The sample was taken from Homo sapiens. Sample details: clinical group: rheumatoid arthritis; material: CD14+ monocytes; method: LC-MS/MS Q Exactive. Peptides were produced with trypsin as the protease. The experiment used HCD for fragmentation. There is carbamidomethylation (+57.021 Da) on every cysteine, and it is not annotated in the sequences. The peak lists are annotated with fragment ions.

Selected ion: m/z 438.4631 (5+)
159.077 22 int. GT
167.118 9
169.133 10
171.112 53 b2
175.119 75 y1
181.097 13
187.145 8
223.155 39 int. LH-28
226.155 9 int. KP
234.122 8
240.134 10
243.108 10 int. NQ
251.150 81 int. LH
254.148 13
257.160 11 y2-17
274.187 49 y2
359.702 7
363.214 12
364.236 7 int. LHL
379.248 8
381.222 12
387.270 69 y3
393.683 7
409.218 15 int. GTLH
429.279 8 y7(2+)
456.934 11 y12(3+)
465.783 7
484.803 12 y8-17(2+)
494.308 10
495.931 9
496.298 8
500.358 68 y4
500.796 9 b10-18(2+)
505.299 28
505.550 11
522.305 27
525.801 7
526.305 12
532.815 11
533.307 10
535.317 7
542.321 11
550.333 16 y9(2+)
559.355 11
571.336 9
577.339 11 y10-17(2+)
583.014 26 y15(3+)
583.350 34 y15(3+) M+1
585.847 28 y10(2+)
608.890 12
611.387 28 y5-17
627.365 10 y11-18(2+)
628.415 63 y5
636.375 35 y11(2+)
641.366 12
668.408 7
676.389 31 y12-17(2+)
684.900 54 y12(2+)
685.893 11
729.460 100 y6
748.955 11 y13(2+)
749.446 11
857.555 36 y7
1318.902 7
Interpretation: GIGTLHLKPTANQKTQLLVR
How sure: 99%
Not ruled out: none found
Monoisotopic mass: 2187.2852 Da | Explained intensity: 74% | From protein: Nuclear pore complex protein Nup50 (NUP50, Q9UKX7) | Observed mass: 2187.279 Da